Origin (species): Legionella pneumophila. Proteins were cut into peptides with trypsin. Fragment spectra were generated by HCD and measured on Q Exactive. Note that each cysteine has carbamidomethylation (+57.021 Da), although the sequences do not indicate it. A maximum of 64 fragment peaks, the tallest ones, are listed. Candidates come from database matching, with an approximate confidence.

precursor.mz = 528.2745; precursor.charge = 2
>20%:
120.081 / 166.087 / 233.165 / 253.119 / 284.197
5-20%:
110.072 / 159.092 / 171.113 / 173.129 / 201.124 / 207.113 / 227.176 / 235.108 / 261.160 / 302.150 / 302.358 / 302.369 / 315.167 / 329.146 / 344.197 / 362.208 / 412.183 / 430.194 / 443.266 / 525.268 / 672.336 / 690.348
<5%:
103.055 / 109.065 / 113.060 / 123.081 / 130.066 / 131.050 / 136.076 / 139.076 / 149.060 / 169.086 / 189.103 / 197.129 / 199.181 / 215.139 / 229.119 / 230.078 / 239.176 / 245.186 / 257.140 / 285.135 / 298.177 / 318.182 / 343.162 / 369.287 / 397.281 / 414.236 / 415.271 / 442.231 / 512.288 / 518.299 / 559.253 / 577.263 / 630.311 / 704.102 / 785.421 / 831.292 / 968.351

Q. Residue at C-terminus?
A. Residue: phenylalanine (F).

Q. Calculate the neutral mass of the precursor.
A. From (m/z − 1.00728) × 2 we get 1054.534 Da.

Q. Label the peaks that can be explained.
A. 120.081 is imm(F); 166.087 is y1; 253.119 is y2; 233.165 is a2; 201.124 is internal TV; 344.197 is b3-H2O; 261.160 is b2; 173.129 is internal TV-CO; 362.208 is b3; 690.348 is b7; 235.108 is y2-H2O; 443.266 is b4-H2O; 329.146 is internal VGGD; 315.167 is internal TVGG; 672.336 is b7-H2O; 343.162 is internal GGDI; 230.078 is internal GGD; 215.139 is internal IT; 785.421 is b8-H2O; 197.129 is internal IT-H2O; 229.119 is internal DI; 518.299 is b5; 577.263 is y6-H2O

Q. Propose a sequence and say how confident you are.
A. FITVGGDISF
Match confidence: confident, 99%

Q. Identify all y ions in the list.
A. y1 and y2.

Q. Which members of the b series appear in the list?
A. b2, b3, b5 and b7.